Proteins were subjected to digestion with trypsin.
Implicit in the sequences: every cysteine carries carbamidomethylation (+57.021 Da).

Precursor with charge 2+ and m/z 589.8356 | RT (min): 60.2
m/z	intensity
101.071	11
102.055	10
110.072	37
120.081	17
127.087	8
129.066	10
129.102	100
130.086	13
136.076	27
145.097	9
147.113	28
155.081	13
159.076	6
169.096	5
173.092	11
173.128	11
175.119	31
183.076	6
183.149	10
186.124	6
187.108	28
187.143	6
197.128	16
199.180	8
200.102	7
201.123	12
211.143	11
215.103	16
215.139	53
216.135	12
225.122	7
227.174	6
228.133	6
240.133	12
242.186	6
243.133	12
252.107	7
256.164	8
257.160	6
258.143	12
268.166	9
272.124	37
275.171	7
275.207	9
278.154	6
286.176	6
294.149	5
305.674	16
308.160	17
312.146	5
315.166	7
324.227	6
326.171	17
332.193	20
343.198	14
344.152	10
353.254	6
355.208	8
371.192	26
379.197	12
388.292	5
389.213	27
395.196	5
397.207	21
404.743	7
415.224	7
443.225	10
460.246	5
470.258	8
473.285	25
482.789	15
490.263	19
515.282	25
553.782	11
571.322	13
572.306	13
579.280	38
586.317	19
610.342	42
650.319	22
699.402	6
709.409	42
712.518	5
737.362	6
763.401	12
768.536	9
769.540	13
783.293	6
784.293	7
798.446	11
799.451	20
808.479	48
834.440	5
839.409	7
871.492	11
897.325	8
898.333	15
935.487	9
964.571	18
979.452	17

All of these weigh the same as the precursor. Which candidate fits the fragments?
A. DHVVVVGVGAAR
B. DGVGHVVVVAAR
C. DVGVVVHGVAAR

Candidate C: DVGVVVHGVAAR. The number of matched b and y ions is 2 for A, 3 for B and 14 for C.

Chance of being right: 0.99
Explained peaks: imm(H) at 110.072 | y1 at 175.119 | a2 at 187.108 | b2 at 215.103 | GVA internal at 228.133 | VGV internal at 256.164 | b3 at 272.124 | y6++ at 305.674 | a4 at 343.198 | y7++ at 355.208 | b4 at 371.192 | y8++ at 404.743 | b5 at 470.258 | y5 at 473.285 | y10++ at 482.789 | y6 at 610.342 | y7 at 709.409 | y8 at 808.479 | y10 at 964.571